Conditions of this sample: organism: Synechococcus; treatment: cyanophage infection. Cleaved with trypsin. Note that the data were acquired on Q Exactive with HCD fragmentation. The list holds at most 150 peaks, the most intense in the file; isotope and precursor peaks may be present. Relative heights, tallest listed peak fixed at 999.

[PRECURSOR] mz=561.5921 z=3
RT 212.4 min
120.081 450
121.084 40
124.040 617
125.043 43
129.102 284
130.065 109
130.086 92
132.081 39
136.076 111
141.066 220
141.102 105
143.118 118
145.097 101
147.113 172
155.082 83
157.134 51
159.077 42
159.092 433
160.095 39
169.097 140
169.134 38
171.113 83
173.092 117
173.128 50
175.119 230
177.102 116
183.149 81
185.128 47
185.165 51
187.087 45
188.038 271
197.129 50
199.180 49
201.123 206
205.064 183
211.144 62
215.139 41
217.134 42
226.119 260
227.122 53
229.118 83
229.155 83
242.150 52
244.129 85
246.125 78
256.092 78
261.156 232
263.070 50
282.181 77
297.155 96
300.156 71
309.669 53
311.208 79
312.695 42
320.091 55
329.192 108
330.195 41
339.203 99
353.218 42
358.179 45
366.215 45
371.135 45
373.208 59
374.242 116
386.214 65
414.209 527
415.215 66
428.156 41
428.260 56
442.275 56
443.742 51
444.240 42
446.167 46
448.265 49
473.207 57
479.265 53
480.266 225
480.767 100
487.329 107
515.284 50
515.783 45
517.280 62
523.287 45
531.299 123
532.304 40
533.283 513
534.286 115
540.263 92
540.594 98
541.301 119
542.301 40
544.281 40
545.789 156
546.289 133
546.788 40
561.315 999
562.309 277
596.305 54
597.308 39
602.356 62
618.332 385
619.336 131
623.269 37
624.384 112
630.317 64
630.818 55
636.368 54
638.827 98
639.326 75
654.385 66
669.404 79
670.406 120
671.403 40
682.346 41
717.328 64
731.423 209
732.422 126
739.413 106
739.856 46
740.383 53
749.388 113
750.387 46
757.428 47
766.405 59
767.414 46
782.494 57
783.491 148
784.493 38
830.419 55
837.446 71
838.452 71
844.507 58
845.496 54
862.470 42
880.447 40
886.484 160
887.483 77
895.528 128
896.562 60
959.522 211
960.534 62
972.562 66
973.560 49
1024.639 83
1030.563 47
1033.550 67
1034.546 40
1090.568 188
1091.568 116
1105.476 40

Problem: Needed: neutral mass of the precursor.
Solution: 1681.754 Da [(m/z − 1.00728) × 3].

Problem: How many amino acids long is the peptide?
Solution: 14 residues in total.

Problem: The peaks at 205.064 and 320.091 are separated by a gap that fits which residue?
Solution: A gap of 115.027 fits aspartate (D), residue mass 115.027.

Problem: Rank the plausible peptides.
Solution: GM[+15.9949]DSWGFFDHLLNK
Conf.: 99%

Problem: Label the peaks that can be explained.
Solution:
120.081 → imm F
121.084 → imm F isotope
129.102 → y1-H2O
130.086 → y1-NH3
141.066 → b2-CH4SO
147.113 → y1
159.092 → imm W
160.095 → imm W isotope
205.064 → b2
244.129 → y2-NH3
256.092 → b3-CH4SO
261.156 → y2
312.695 → y5++
320.091 → b3
374.242 → y3
443.742 → y7++
444.240 → y7++ isotope
446.167 → int. DSWG
479.265 → int. DHLL
487.329 → y4
517.280 → y8++
540.263 → parent-CH4SO+++
540.594 → parent-CH4SO+++ isotope
545.789 → y9++
546.289 → y9++ isotope
546.788 → y9++ 2nd isotope
624.384 → y5
630.317 → y10-NH3++
630.818 → y10-NH3++ isotope
638.827 → y10++
639.326 → y10++ isotope
682.346 → y11++
739.413 → y6
739.856 → y12++
886.484 → y7
887.483 → y7 isotope
1033.550 → y8
1034.546 → y8 isotope
1090.568 → y9
1091.568 → y9 isotope

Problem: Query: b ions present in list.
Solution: b2 and b3.

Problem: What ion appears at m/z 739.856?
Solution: What appears at m/z 739.856 is y12++, namely the last 12 residues (DSWGFFDHLLNK), charge 2+.

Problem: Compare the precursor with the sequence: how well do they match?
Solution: The calculated m/z is 561.5926, so the error is -0.8 ppm.